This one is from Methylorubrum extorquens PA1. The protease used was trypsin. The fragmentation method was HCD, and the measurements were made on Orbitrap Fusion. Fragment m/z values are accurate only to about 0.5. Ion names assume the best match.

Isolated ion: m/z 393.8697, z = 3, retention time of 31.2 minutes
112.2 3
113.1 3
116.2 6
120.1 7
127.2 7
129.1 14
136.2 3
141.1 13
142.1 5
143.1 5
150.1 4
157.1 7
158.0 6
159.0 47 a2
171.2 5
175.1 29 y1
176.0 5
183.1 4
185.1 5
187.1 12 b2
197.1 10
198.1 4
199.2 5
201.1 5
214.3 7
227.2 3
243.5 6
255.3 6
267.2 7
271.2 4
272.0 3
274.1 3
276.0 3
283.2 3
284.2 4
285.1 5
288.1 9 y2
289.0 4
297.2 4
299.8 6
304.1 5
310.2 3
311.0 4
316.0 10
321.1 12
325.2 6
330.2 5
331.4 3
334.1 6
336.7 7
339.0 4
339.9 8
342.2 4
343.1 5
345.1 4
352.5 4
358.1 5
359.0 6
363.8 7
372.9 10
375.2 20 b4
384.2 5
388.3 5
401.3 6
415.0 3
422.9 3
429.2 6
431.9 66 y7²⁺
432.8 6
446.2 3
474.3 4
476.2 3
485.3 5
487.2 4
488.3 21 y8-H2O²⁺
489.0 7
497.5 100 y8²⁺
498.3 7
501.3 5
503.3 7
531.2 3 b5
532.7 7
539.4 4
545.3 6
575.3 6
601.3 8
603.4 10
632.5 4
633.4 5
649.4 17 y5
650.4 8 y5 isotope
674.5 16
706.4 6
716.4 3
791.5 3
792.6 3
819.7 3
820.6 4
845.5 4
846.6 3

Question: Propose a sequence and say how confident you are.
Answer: {"DAMGRPTYLR": "near certain"}

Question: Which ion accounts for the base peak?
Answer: It is y8²⁺ at m/z 497.5: the last 8 residues (MGRPTYLR), charge 2+.